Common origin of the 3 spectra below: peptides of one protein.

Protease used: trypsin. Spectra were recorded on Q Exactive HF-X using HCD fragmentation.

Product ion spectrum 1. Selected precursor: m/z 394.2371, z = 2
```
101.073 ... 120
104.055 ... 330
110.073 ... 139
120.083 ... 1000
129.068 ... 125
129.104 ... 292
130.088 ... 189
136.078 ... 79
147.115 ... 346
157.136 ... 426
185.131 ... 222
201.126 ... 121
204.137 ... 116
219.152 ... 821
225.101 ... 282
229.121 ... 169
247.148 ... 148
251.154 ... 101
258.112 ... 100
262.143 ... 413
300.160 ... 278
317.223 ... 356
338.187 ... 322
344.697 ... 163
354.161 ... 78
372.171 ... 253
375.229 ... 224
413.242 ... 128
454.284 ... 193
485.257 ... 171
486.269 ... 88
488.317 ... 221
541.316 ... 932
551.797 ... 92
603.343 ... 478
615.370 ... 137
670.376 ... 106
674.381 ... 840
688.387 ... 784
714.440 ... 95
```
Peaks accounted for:
674.381 → y6
603.343 → y5
157.136 → a2
262.143 → y2
147.115 → y1
129.104 → y1-H2O
300.160 → b3
375.229 → y3
185.131 → b2
488.317 → y4
130.088 → y1-NH3
413.242 → b4
Candidate: IADLLDK (99%)

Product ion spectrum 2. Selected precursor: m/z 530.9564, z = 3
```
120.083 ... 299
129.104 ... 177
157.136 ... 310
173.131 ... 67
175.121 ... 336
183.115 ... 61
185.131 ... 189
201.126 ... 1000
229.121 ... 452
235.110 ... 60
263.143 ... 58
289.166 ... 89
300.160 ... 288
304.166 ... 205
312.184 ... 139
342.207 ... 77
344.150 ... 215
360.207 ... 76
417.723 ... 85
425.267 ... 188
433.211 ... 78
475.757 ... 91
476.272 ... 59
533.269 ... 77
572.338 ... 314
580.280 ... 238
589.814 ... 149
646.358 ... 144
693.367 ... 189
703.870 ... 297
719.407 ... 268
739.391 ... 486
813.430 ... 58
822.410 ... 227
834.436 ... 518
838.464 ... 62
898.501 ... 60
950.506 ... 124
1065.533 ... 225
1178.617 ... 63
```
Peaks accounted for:
739.391 → y12^2+
175.121 → y1
157.136 → a2
120.083 → immonium F
703.870 → y11^2+
300.160 → b3
580.280 → y4
822.410 → y6
1065.533 → y8
304.166 → y2
693.367 → y5
185.131 → b2
589.814 → y9^2+
646.358 → y10^2+
950.506 → y7
475.757 → y7^2+
433.211 → y3
533.269 → y8^2+
342.207 → int DLL
1178.617 → y9
898.501 → b8
Candidate: IADLLDKEIFEER (99%)
Likely also present: DLDFFIHR (2+, m/z 531.78): b2 229.121, y2 312.184, b3 344.150, y3 425.267, y4 572.338, y5 719.407, y6 834.436

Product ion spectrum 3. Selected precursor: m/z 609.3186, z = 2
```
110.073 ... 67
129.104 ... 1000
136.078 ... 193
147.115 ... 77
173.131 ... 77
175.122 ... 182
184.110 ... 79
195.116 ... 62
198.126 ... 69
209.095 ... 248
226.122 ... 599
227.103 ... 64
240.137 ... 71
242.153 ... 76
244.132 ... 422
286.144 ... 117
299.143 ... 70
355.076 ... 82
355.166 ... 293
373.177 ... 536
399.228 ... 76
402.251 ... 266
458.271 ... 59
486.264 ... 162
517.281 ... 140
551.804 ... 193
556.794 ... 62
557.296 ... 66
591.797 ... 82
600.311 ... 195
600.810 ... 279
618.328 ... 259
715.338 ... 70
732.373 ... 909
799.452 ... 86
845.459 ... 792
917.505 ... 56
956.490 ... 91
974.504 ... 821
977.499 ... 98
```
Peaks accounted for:
732.373 → y6
974.504 → y8
845.459 → y7
226.122 → b2-H2O
373.177 → b3
244.132 → b2
355.166 → b3-H2O
600.810 → prec-NH3^2+
402.251 → y3
618.328 → y5
600.311 → prec-H2O^2+
551.804 → y9^2+
175.122 → y1
486.264 → b4
517.281 → y4
956.490 → y8-H2O
227.103 → b2-NH3
Candidate: DKEINTDNLR (99%)

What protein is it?
Adenylosuccinate synthetase (purA, A0AAW9K7M9, Carnobacterium maltaromaticum).

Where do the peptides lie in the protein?
DKEINTDNLR (88-97), IADLLDK (147-153), IADLLDKEIFEER (147-159).

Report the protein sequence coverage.
They account for 23 of the protein's 430 residues (5%).